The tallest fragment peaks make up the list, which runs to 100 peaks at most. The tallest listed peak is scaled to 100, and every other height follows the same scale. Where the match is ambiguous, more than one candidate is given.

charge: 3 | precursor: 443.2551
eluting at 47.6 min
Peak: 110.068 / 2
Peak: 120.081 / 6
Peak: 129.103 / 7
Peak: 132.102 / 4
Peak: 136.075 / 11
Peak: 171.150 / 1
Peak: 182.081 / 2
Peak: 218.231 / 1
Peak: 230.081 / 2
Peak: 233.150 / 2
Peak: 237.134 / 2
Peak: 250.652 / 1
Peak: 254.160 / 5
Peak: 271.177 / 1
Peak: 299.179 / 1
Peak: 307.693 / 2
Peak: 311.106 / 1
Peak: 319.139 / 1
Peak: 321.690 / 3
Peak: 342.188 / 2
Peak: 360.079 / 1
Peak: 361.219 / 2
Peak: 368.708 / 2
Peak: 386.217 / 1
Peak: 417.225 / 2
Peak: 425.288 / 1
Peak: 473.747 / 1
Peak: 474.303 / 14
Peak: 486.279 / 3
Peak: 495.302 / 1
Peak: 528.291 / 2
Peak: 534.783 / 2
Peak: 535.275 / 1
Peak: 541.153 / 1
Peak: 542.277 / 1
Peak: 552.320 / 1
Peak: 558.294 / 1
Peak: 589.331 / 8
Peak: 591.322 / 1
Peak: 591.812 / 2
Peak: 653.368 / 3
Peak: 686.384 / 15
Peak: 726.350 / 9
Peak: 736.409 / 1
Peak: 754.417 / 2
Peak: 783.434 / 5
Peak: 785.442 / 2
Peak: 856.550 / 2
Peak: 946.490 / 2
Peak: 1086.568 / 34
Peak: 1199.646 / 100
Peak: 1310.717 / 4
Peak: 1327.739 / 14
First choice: KPRYPPDSVRL (0.99)
Modified residues: none | Calculated mass: 1326.7408 Da | Precursor error: +2.0 ppm | Intensity explained: 63% | Protein: Histone-lysine N-methyltransferase SMYD3 (SMYD3, Q9H7B4) | Taxon: Homo sapiens | Order not fixed by the main ion series: P2-R3, S8-R10
What each peak is:
y(1)	132.102
immonium Y	136.075
int. PR	254.160
y(2)-NH3	271.177
b(5)(2+)	321.690
int. PRY	417.225
y(8)(2+)	473.747
y(4)	474.303
b(4)-NH3	528.291
y(5)	589.331
y(10)-H2O(2+)	591.322
y(10)-NH3(2+)	591.812
y(6)	686.384
y(7)	783.434
y(8)	946.490
y(10)	1199.646
precursor	1327.739

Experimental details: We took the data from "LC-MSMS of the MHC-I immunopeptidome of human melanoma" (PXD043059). The material is from Homo sapiens. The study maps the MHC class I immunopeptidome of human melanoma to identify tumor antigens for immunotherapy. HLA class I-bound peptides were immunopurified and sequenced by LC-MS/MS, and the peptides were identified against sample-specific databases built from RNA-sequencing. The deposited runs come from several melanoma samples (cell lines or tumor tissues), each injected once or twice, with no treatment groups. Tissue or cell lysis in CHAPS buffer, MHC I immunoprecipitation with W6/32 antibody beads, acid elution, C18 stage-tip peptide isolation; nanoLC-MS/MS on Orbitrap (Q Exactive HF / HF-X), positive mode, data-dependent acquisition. Recorded for this sample: extract: MHC class I immunoprecipitated peptides. Enzyme field: none; sample not digested.